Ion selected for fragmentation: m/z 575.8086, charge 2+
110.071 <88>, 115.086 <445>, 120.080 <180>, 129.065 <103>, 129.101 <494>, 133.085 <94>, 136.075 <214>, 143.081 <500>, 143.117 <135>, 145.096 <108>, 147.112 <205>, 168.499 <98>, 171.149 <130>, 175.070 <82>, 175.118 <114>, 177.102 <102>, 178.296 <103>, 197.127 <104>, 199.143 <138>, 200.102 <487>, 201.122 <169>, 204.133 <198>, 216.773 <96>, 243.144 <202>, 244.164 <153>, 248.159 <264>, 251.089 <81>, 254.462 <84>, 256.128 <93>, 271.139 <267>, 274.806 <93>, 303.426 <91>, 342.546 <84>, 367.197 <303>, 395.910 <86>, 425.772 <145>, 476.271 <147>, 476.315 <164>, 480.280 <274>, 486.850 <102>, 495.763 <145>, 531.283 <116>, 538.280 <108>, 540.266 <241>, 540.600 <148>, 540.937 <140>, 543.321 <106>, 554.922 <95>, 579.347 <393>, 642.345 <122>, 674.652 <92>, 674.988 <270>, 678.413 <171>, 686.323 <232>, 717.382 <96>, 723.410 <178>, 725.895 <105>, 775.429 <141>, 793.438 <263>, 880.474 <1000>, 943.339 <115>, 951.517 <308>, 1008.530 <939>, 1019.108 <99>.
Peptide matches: unknown

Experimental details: The sample analysed here came from Homo sapiens. The digestion used trypsin. Acquisition: HCD on Orbitrap Fusion Lumos.